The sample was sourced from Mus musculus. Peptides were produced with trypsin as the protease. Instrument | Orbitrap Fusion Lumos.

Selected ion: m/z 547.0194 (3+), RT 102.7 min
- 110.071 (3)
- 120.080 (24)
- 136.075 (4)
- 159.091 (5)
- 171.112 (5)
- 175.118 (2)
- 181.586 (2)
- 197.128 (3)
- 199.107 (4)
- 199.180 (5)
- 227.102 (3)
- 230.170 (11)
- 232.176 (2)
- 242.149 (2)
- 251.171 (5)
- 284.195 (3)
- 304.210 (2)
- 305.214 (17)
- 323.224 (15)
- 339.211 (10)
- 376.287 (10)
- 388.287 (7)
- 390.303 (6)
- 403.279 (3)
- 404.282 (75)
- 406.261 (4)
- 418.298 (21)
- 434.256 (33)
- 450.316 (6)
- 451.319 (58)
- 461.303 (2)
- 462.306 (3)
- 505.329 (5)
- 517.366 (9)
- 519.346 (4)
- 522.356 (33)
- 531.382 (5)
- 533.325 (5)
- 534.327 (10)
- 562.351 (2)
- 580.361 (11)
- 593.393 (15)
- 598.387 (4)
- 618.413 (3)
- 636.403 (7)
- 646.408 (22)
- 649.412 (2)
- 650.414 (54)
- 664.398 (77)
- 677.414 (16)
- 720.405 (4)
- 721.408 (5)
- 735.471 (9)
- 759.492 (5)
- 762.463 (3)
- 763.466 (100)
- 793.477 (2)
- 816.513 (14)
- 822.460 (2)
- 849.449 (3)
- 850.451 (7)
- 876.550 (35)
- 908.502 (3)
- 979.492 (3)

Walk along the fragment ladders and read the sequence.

With a charge of 3+, the precursor at m/z 547.0194 amounts to 1638.036 Da as a neutral molecule.

y ladder (C-terminus first), start = water + proton (19.018):
y1 451.319: +432.301 = K(+304.21)
y2 522.356: +71.037 = A
y3 593.393: +71.037 = A
y4 650.414: +57.021 = G
Remaining mass between the last y ion and MH+: 988.63 = an unread stretch

Take a proton (1.007) as the start and read the b series from the N-terminus:
b1 404.282: +403.275 = V with the terminal +304.21
b3 664.398: +260.116 = possibly L/I + M(+15.99), or P + Y
b4 763.466: +99.068 = V
b5 876.550: +113.084 = L/I

The complement of y 650.414 lies 113.09 from b 876.550: L/I

Result: [TMTpro]-V<260.116>VLLGAAK[TMTpro], incomplete where a mass is shown. Any L could be I.

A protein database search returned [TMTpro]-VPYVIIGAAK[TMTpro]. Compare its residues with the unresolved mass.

- PY: calculated 260.116, observed 260.116
Total: 1638.037 Da calculated, 1638.036 Da from the precursor.

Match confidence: 0.99
Annotated peaks: 136.075 [imm Y], 171.112 [int. IG], 242.149 [int. IGA], 284.195 [int. IIG], 305.214 [cleaved tag], 376.287 [a1], 404.282 [b1], 451.319 [y1], 505.329 [y2-NH3], 522.356 [y2], 593.393 [y3], 636.403 [a3], 650.414 [y4], 664.398 [b3], 735.471 [a4], 763.466 [b4], 876.550 [b5]
Probable co-eluting peptide: [TMTpro]-LVEIGFPEK[TMTpro], 3+, precursor 547.34. Ions: 517.366 [b2], 580.361 [y2], 646.408 [b3], 677.414 [y3], 759.492 [b4], 816.513 [b5]